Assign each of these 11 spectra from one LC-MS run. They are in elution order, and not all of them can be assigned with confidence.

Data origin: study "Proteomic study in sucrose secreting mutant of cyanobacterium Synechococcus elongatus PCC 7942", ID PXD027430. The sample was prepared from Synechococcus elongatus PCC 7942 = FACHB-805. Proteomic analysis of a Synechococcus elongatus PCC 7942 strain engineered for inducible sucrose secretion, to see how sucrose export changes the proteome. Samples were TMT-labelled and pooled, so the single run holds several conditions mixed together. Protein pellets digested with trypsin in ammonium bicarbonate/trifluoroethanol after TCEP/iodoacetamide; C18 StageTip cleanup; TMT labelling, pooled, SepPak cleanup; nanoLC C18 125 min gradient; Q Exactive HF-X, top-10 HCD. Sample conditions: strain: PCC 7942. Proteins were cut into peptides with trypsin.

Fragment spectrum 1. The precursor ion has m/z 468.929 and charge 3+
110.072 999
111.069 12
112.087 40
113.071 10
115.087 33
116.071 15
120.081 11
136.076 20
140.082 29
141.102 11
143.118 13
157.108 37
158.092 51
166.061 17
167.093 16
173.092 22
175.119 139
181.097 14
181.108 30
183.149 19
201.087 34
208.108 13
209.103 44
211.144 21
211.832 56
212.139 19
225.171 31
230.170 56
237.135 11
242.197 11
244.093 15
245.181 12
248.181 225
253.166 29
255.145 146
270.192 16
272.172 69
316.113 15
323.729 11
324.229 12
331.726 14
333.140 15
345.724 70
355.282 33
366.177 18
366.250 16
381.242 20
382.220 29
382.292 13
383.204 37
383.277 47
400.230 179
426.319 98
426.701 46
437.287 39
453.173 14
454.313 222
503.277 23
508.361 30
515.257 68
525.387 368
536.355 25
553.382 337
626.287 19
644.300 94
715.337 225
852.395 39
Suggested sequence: RLIAVHAEDQPR
Reliability: high, 99%
Monoisotopic mass: 1403.7633 Da
Share of listed intensity explained: 83%
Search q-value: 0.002
Identified fragments: 175.119 (y1) | 272.172 (y2) | 400.230 (y3) | 515.257 (y4) | 644.300 (y5) | 715.337 (y6) | 852.395 (y7) | 426.701 (y7++) | 270.192 (b2) | 383.277 (b3) | 454.313 (b4) | 553.382 (b5) | 345.724 (b6++) | 381.242 (b7++) | 503.277 (b9++) | 157.108 (y1-H2O) | 158.092 (y1-NH3) | 255.145 (y2-NH3) | 382.220 (y3-H2O) | 383.204 (y3-NH3) | 626.287 (y5-H2O) | 253.166 (b2-NH3) | 366.250 (b3-NH3) | 437.287 (b4-NH3) | 536.355 (b5-NH3) | 242.197 (a2) | 355.282 (a3) | 426.319 (a4) | 525.387 (a5) | 173.092 (int(AE-CO)) | 181.108 (int(HA-CO)) | 201.087 (int(AE)) | 209.103 (int(HA)) | 237.135 (int(VH)) | 244.093 (int(DQ)) | 316.113 (int(AED)) | 453.173 (int(HAED)) | 110.072 (immonium H) | 112.087 (immonium R-NH3)

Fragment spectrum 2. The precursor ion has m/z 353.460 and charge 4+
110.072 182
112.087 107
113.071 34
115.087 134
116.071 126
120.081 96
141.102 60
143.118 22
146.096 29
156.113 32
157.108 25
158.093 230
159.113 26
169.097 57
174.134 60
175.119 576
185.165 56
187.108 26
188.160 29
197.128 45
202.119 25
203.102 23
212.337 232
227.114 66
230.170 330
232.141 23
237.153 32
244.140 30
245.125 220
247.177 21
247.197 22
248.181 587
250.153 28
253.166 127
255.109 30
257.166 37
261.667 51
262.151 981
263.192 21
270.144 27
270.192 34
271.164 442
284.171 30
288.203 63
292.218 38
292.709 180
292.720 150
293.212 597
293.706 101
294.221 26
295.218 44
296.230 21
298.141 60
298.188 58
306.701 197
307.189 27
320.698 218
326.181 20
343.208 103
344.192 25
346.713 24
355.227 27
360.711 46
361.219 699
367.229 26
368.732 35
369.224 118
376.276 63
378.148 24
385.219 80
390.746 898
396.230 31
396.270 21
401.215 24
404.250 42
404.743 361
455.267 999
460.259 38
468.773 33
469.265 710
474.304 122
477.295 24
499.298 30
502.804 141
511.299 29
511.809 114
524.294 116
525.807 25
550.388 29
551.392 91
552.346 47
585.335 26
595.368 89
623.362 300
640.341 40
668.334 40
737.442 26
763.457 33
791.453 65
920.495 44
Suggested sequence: IRDRVPAELVSR
Reliability: high, 99%
Monoisotopic mass: 1409.8103 Da
Share of listed intensity explained: 48%
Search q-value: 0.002
Identified fragments: 175.119 (y1) | 262.151 (y2) | 361.219 (y3) | 474.304 (y4) | 270.192 (b2) | 385.219 (b3) | 271.164 (b4++) | 320.698 (b5++) | 737.442 (b6) | 369.224 (b6++) | 404.743 (b7++) | 469.265 (b8++) | 525.807 (b9++) | 157.108 (y1-H2O) | 158.093 (y1-NH3) | 244.140 (y2-H2O) | 245.125 (y2-NH3) | 343.208 (y3-H2O) | 344.192 (y3-NH3) | 585.335 (y5-H2O) | 253.166 (b2-NH3) | 524.294 (b4-NH3) | 623.362 (b5-NH3) | 360.711 (b6-NH3++) | 791.453 (b7-NH3) | 396.230 (b7-NH3++) | 920.495 (b8-NH3) | 460.259 (b8-H2O++) | 141.102 (int(PA-CO)) | 159.113 (int(VS-CO)) | 169.097 (int(PA)) | 187.108 (int(VS)) | 197.128 (int(VP)) | 298.141 (int(PAE)) | 112.087 (immonium R-NH3)

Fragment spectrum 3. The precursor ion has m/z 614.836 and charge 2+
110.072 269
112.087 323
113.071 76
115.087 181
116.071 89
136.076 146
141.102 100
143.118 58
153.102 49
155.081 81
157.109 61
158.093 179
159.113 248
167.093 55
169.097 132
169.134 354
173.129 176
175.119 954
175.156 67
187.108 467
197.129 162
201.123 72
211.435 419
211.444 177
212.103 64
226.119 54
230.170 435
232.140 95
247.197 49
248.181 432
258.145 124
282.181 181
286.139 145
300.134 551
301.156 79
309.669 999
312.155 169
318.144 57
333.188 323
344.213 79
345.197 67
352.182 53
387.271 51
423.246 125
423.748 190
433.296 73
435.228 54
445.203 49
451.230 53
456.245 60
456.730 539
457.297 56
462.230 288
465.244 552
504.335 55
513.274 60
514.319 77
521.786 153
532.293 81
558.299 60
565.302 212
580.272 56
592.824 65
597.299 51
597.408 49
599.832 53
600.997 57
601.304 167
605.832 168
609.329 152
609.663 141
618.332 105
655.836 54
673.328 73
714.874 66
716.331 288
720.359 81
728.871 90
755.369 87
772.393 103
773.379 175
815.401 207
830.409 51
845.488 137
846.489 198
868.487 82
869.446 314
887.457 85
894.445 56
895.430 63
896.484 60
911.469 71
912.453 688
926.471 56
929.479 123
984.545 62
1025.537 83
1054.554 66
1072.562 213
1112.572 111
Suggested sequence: VSLPVDRETGR
Reliability: high, 99%
Monoisotopic mass: 1227.6571 Da
Share of listed intensity explained: 55%
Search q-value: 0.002
Identified fragments: 175.119 (y1) | 232.140 (y2) | 333.188 (y3) | 462.230 (y4) | 618.332 (y5) | 309.669 (y5++) | 929.479 (y8) | 465.244 (y8++) | 521.786 (y9++) | 565.302 (y10++) | 187.108 (b2) | 896.484 (b8) | 1054.554 (b10) | 157.109 (y1-H2O) | 158.093 (y1-NH3) | 445.203 (y4-NH3) | 601.304 (y5-NH3) | 301.156 (y5-NH3++) | 716.331 (y6-NH3) | 815.401 (y7-NH3) | 911.469 (y8-H2O) | 912.453 (y8-NH3) | 456.730 (y8-NH3++) | 1025.537 (y9-NH3) | 513.274 (y9-NH3++) | 1112.572 (y10-NH3) | 169.097 (b2-H2O) | 282.181 (b3-H2O) | 159.113 (a2) | 868.487 (a8) | 605.832 (precursor-H2O++) | 169.134 (int(PV-CO)) | 173.129 (int(SL-CO)) | 197.129 (int(PV)) | 201.123 (int(SL)) | 312.155 (int(PVD)) | 597.299 (int(PVDRE)) | 112.087 (immonium R-NH3)

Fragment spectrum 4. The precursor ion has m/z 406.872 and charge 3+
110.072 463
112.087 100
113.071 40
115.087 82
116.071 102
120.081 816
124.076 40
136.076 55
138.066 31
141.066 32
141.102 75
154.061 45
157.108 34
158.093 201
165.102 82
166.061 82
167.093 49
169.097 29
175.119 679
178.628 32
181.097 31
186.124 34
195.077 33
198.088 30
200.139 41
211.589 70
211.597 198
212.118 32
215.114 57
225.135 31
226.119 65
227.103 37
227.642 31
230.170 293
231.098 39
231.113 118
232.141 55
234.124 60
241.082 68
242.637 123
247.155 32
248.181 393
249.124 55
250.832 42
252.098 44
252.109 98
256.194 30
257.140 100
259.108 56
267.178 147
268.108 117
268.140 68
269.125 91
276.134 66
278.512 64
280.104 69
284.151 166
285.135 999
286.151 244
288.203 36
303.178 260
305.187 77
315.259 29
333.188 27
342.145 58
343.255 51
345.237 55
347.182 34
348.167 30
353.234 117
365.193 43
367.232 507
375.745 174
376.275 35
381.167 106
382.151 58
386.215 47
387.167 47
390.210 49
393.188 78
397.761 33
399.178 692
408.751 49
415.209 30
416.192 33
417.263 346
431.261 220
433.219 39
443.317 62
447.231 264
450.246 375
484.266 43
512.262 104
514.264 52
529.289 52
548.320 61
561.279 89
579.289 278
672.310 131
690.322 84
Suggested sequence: FHNLQEFQR
Reliability: high, 99%
Monoisotopic mass: 1217.5942 Da
Share of listed intensity explained: 48%
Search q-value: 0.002
Identified fragments: 175.119 (y1) | 303.178 (y2) | 450.246 (y3) | 579.289 (y4) | 285.135 (b2) | 399.178 (b3) | 512.262 (b4) | 157.108 (y1-H2O) | 158.093 (y1-NH3) | 286.151 (y2-NH3) | 433.219 (y3-NH3) | 561.279 (y4-H2O) | 690.322 (y5-NH3) | 381.167 (b3-H2O) | 382.151 (b3-NH3) | 257.140 (a2) | 484.266 (a4) | 252.109 (int(HN)) | 276.134 (int(FQ)) | 365.193 (int(HNL)) | 110.072 (immonium H) | 112.087 (immonium R-NH3) | 120.081 (immonium F)

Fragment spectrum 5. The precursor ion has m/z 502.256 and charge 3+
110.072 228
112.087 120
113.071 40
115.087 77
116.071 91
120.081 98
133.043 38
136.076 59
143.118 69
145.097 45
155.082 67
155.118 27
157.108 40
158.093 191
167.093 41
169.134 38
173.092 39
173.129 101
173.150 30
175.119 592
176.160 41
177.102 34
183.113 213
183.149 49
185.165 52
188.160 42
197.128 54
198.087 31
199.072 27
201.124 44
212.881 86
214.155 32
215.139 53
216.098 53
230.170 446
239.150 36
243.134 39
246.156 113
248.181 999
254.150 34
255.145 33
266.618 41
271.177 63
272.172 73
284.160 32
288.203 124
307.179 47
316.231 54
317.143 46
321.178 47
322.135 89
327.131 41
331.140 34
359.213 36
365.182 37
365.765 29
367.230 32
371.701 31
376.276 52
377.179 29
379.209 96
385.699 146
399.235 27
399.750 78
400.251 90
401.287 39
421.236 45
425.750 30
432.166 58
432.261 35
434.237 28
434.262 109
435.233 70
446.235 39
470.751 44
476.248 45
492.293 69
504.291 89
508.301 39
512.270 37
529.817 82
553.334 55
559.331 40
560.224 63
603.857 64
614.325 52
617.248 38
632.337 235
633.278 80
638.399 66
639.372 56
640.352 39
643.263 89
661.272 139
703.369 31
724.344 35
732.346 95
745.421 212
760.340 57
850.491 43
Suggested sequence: C(cam)DRQTVLESQLR
Reliability: high, 99%
Monoisotopic mass: 1503.7464 Da
Share of listed intensity explained: 29%
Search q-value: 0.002
Identified fragments: 175.119 (y1) | 288.203 (y2) | 632.337 (y5) | 745.421 (y6) | 432.166 (b3) | 560.224 (b4) | 661.272 (b5) | 331.140 (b5++) | 760.340 (b6) | 157.108 (y1-H2O) | 158.093 (y1-NH3) | 271.177 (y2-NH3) | 399.235 (y3-NH3) | 614.325 (y5-H2O) | 643.263 (b5-H2O) | 322.135 (b5-H2O++) | 133.043 (a1) | 633.278 (a5) | 732.346 (a6) | 112.087 (immonium R-NH3)

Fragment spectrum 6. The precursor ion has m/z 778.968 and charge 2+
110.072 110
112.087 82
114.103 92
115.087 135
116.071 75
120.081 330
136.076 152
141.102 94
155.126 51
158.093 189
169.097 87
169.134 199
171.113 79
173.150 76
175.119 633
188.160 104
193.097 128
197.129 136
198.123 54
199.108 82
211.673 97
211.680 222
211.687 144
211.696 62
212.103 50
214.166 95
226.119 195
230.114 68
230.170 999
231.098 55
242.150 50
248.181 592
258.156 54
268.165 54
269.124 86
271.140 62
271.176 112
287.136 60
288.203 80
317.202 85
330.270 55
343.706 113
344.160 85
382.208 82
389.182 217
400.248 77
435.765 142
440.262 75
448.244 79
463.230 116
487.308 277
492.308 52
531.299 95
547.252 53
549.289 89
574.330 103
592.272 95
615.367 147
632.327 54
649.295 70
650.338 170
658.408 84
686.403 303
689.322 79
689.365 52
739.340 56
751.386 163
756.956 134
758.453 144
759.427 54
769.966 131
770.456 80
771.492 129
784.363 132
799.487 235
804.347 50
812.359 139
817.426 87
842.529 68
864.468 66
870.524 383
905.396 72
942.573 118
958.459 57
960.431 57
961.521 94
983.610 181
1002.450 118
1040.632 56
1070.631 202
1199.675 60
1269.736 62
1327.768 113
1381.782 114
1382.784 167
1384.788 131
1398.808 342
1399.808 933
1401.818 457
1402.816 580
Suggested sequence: K(tmt)EQALALGTQLR
Reliability: fairly high, 85%
Could also be: (tmt)-KEQALALGTQLR (very low, 10%)
Monoisotopic mass: 1555.9249 Da
Share of listed intensity explained: 36%
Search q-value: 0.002
Identified fragments for the leading candidate: 175.119 (y1) | 288.203 (y2) | 574.330 (y5) | 758.453 (y7) | 942.573 (y9) | 1070.631 (y10) | 1199.675 (y11) | 487.308 (b2) | 615.367 (b3) | 686.403 (b4) | 799.487 (b5) | 870.524 (b6) | 435.765 (b6++) | 983.610 (b7) | 492.308 (b7++) | 1040.632 (b8) | 1269.736 (b10) | 158.093 (y1-NH3) | 271.176 (y2-NH3) | 330.270 (a1) | 658.408 (a4) | 771.492 (a5) | 842.529 (a6) | 769.966 (precursor-H2O++) | 770.456 (precursor-NH3++) | 242.150 (int(ALG)) | 269.124 (int(GTQ-H2O)) | 287.136 (int(GTQ)) | 112.087 (immonium R-NH3) | 230.170 (intact tag)

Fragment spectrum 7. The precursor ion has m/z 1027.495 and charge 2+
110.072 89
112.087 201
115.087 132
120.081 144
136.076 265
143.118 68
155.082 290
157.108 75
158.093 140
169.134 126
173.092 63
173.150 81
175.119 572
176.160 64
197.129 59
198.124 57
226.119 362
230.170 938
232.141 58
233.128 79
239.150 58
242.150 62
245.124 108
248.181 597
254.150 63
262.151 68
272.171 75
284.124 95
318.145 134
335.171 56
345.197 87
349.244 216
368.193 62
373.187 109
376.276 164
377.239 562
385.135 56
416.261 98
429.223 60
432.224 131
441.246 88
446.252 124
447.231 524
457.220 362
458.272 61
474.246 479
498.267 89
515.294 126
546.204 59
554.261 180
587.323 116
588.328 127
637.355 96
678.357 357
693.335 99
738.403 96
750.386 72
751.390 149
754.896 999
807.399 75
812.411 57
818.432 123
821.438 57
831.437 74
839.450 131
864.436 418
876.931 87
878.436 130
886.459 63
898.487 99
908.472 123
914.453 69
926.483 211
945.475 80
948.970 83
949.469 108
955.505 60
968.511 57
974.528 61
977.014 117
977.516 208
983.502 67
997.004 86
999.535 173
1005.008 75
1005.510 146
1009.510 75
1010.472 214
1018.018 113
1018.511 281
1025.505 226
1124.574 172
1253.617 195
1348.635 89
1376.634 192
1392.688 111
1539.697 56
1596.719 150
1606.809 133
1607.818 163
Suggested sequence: ATEEDVREVFAEYGPVSR
Reliability: high, 99%
Monoisotopic mass: 2052.9752 Da
Share of listed intensity explained: 34%
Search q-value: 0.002
Identified fragments: 175.119 (y1) | 262.151 (y2) | 458.272 (y4) | 515.294 (y5) | 678.357 (y6) | 807.399 (y7) | 878.436 (y8) | 1025.505 (y9) | 1124.574 (y10) | 1253.617 (y11) | 754.896 (y13++) | 812.411 (y14++) | 876.931 (y15++) | 173.092 (b2) | 546.204 (b5) | 1376.634 (b12) | 1539.697 (b13) | 1596.719 (b14) | 157.108 (y1-H2O) | 158.093 (y1-NH3) | 245.124 (y2-NH3) | 441.246 (y4-NH3) | 498.267 (y5-NH3) | 1392.688 (y12-NH3) | 155.082 (b2-H2O) | 284.124 (b3-H2O) | 1348.635 (a12) | 254.150 (int(GPV)) | 318.145 (int(YGP)) | 112.087 (immonium R-NH3) | 120.081 (immonium F) | 136.076 (immonium Y)

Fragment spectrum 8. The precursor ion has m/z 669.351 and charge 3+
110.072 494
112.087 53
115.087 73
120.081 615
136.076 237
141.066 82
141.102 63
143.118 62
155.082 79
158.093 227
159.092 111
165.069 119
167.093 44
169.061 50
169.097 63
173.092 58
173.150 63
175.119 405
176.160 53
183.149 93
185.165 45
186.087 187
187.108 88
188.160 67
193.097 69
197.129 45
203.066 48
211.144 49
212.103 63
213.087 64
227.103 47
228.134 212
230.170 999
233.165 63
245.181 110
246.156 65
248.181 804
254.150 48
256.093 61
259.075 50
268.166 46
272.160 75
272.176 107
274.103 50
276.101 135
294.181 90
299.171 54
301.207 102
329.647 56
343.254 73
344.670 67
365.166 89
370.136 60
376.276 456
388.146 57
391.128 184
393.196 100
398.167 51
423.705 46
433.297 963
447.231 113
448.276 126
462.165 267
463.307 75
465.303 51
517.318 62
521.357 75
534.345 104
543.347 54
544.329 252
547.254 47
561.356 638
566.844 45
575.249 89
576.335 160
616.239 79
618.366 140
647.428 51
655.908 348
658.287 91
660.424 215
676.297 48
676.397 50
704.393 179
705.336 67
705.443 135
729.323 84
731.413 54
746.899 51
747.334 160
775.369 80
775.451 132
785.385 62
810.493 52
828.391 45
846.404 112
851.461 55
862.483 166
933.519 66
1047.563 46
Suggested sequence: M(ox)QDAITAVINASDVQGK(tmt)
Reliability: high, 99%
Monoisotopic mass: 2005.0353 Da
Share of listed intensity explained: 42%
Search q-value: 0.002
Identified fragments: 376.276 (y1) | 433.297 (y2) | 561.356 (y3) | 660.424 (y4) | 775.451 (y5) | 862.483 (y6) | 933.519 (y7) | 1047.563 (y8) | 276.101 (b2) | 391.128 (b3) | 462.165 (b4) | 575.249 (b5) | 676.297 (b6) | 747.334 (b7) | 846.404 (b8) | 543.347 (y3-H2O) | 544.329 (y3-NH3) | 212.103 (b2-CH4SO) | 259.075 (b2-NH3) | 398.167 (b4-CH4SO) | 658.287 (b6-H2O) | 729.323 (b7-H2O) | 828.391 (b8-H2O) | 547.254 (a5) | 254.150 (int(TAV-H2O)) | 256.093 (int(ASD-H2O)) | 272.160 (int(TAV)) | 274.103 (int(ASD)) | 299.171 (int(INA)) | 388.146 (int(NASD)) | 230.170 (intact tag)

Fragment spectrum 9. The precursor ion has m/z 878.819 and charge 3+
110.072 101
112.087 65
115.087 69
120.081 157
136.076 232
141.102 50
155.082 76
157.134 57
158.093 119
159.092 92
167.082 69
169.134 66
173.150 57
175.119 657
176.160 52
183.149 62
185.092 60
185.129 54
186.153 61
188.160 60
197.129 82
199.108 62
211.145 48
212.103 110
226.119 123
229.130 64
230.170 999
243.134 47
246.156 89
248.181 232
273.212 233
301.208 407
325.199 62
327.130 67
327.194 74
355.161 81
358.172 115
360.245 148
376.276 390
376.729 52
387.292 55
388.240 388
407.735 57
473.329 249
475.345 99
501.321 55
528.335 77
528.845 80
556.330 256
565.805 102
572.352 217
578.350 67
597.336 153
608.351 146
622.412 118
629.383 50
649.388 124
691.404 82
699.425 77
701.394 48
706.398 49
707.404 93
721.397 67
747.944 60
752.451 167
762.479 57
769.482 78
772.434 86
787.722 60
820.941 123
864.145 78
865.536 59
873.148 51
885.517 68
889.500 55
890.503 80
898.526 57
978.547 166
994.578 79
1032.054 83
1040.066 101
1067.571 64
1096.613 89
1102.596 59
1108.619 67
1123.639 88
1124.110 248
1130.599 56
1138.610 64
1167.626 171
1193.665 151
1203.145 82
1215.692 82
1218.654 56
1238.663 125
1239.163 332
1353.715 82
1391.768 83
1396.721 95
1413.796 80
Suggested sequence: no peptide assigned

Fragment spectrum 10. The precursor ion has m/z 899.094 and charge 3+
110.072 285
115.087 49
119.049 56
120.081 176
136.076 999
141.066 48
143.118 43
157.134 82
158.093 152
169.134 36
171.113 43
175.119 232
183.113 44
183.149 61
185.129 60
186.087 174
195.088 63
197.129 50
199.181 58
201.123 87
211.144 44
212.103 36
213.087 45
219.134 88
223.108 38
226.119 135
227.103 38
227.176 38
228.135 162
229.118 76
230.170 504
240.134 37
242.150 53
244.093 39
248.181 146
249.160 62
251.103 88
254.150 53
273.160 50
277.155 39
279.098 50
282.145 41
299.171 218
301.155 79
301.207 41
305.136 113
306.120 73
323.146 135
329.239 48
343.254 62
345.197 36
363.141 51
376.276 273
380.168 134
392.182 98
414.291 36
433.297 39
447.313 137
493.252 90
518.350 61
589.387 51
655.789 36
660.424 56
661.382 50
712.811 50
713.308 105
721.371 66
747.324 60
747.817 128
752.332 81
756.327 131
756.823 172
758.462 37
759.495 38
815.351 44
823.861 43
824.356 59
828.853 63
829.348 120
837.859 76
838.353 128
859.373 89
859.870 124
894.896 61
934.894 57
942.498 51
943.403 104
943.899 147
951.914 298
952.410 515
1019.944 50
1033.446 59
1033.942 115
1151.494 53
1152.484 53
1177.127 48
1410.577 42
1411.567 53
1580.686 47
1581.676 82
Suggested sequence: ANHGLSGDSRDEANSYIDYLINALS
Reliability: high, 99%
Monoisotopic mass: 2694.2522 Da
Share of listed intensity explained: 48%
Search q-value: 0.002
Identified fragments: 219.134 (y2) | 186.087 (b2) | 323.146 (b3) | 380.168 (b4) | 493.252 (b5) | 752.332 (b8) | 655.789 (b13++) | 712.811 (b14++) | 756.327 (b15++) | 837.859 (b16++) | 951.914 (b18++) | 1033.446 (b19++) | 201.123 (y2-H2O) | 305.136 (b3-H2O) | 306.120 (b3-NH3) | 363.141 (b4-NH3) | 747.324 (b15-H2O++) | 747.817 (b15-NH3++) | 828.853 (b16-H2O++) | 829.348 (b16-NH3++) | 943.403 (b18-NH3++) | 158.093 (a2) | 299.171 (int(INA)) | 392.182 (int(YID)) | 110.072 (immonium H) | 136.076 (immonium Y) | 756.823 (b15++ iso1) | 943.899 (b18-NH3++ iso1) | 952.410 (b18++ iso1) | 1033.942 (b19++ iso1)

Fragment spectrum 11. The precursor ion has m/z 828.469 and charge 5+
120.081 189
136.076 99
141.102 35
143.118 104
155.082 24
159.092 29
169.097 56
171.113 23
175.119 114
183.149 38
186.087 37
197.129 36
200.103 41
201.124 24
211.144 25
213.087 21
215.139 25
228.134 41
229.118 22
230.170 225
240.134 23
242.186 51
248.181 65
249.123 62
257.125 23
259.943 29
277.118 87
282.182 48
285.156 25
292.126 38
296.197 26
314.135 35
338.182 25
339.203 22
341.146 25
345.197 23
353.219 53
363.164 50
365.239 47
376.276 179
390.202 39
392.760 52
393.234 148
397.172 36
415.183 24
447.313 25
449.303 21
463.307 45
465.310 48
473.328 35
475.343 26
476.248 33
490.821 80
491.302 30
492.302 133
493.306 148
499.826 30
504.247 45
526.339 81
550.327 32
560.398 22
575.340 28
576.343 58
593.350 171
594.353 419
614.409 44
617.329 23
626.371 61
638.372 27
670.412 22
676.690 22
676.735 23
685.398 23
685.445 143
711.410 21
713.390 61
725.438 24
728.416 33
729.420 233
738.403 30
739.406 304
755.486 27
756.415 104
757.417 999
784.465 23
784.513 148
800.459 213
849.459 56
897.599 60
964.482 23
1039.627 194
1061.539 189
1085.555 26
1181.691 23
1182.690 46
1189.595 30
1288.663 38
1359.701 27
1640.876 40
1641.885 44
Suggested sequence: (tmt)-LSLAAVITAAQAGQVISFPTDTLPALAVQPDQAAQIYR
Reliability: fairly high, 90%
Monoisotopic mass: 4137.2677 Da
Share of listed intensity explained: 20%
Identified fragments: 175.119 (y1) | 338.182 (y2) | 849.459 (y7) | 964.482 (y8) | 1061.539 (y9) | 1189.595 (y10) | 1288.663 (y11) | 1359.701 (y12) | 1640.876 (y15) | 614.409 (b4) | 685.445 (b5) | 784.513 (b6) | 897.599 (b7) | 120.081 (immonium F) | 136.076 (immonium Y) | 230.170 (intact tag) | 1641.885 (y15 iso1)